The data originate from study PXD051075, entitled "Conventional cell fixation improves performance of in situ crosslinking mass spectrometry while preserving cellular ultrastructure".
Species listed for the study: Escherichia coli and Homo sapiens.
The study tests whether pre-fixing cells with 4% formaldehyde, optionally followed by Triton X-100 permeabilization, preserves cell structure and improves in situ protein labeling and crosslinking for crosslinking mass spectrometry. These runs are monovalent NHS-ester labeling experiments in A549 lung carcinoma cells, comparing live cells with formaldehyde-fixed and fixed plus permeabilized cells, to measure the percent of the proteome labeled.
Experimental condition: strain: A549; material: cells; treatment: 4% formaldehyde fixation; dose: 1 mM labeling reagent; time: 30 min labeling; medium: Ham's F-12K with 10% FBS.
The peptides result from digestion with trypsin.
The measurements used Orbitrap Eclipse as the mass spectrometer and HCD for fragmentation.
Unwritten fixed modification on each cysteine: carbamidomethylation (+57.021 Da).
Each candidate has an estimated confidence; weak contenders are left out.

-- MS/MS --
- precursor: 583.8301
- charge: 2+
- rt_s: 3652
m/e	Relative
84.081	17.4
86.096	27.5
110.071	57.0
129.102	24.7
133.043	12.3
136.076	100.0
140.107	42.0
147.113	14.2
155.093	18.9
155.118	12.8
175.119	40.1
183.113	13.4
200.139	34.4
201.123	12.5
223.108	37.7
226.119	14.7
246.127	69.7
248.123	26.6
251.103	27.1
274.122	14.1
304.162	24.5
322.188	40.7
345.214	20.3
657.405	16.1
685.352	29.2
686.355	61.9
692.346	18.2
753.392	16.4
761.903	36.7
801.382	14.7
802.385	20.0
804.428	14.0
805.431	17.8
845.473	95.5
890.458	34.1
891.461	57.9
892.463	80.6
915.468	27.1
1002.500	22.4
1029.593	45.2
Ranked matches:
#1 HK(prop)SIEEIVR [low]
What each peak is: L/I immonium (86.10) | H immonium (110.07) | y1 (175.12) | b2 (322.19) | y7 (845.47) | y8 (1029.59)